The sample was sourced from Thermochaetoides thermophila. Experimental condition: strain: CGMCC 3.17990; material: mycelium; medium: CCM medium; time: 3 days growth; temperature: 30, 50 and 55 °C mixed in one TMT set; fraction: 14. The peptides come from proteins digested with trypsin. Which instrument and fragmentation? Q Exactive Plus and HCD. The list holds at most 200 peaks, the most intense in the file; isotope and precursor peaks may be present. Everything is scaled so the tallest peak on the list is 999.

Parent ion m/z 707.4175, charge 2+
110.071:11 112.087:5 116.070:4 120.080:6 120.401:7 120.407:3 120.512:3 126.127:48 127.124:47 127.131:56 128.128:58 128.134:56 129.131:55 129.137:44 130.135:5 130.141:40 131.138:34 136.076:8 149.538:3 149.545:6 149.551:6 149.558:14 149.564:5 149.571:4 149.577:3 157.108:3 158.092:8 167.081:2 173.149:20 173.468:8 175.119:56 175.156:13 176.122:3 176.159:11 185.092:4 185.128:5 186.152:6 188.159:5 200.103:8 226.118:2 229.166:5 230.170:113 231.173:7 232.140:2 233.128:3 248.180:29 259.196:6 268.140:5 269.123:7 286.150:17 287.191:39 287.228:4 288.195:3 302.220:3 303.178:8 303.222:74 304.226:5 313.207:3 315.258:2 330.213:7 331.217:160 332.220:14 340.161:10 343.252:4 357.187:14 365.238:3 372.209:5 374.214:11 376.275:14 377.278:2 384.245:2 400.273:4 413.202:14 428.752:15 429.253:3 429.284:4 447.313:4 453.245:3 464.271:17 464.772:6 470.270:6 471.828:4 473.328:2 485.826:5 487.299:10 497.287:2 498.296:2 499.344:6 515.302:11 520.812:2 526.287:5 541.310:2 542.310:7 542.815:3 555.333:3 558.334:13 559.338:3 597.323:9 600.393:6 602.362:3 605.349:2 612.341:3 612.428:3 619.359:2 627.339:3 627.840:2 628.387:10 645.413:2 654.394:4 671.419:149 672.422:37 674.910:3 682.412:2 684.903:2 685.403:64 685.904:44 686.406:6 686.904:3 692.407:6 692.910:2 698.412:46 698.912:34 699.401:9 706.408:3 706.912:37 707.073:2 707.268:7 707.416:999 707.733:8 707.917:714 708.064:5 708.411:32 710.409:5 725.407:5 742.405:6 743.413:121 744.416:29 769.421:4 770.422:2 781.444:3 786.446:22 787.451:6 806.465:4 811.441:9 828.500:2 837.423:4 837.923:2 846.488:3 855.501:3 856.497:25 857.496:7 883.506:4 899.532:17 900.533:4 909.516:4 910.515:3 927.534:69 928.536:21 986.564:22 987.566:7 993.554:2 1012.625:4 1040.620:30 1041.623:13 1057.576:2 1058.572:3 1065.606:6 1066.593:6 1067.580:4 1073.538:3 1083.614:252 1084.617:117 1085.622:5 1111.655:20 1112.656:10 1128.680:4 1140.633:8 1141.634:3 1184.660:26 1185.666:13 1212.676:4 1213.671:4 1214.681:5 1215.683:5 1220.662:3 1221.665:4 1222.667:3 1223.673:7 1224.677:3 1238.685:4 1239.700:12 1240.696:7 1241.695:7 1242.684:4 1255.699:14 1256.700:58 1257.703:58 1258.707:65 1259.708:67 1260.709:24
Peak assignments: y1 (175.119), y2 (303.178), y3 (374.214), y4 (487.299), y5 (558.334), y6 (671.419), y7 (786.446), y8 (899.532), y9 (986.564), y10 (1083.614), y10++ (542.310), b1 (331.217), b3 (515.302), b4 (628.387), b5 (743.413), b6 (856.497), b7 (927.534), b8 (1040.620), b9 (1111.655), y1-H2O (157.108), y1-NH3 (158.092), y2-NH3 (286.150), y3-NH3 (357.187), y4-NH3 (470.270), y5-NH3 (541.310), y6-NH3 (654.394), y7-NH3 (769.421), y10-H2O (1065.606), y10-NH3 (1066.593), b3-H2O (497.287), b5-H2O (725.407), b7-H2O (909.516), a1 (303.222), a2 (400.273), a4 (600.393), a6 (828.500), a8 (1012.625), p-H2O++ (698.412), p++ (707.416), int(PS-H2O) (167.081), int(PS) (185.092), int(LA) (185.128), int(AQ) (200.103), int(PSLD) (413.202), int(PSLDL) (526.287), int(PSLDLA) (597.323), immonium R-NH3 (112.087), intact tag (230.170), reporter ion (126.127), reporter ion (127.124), reporter ion (127.131), reporter ion (128.128), reporter ion (128.134), reporter ion (129.131), reporter ion (129.137), reporter ion (130.135), reporter ion (130.141), reporter ion (131.138), y1 M+1 (176.122), intact tag M+1 (231.173), a1 M+1 (304.226), b1 M+1 (332.220), y10++ M+1 (542.815), y5 M+1 (559.338), y6 M+1 (672.422), p-H2O++ M+1 (698.912), p++ M+1 (707.917), b5 M+1 (744.416), y7-NH3 M+1 (770.422), y7 M+1 (787.451), b6 M+1 (857.496), y8 M+1 (900.533), b7-H2O M+1 (910.515), b7 M+1 (928.536), y9 M+1 (987.566), b8 M+1 (1041.623), y10 M+1 (1084.617), y10 M+2 (1085.622), b9 M+1 (1112.656)
Sequence: (tmt)-TPSLDLALAQR
Confidence: confident
Other candidates: none close
Modifications: a TMT 6/10/11-plex tag on the N-terminus
Formula: C59[13C]4H109N16[15N]O19
Intensity explained: 78%
Backbone bonds with an ion: 10 of 10
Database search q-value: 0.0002
Source protein: Small ribosomal subunit protein mS29 (CTHT_0057250, G0SCH5)
Position in protein: 384-394
Species: Chaetomium thermophilum
Measured neutral mass: 1412.820 Da
Residues whose order the peaks leave open: none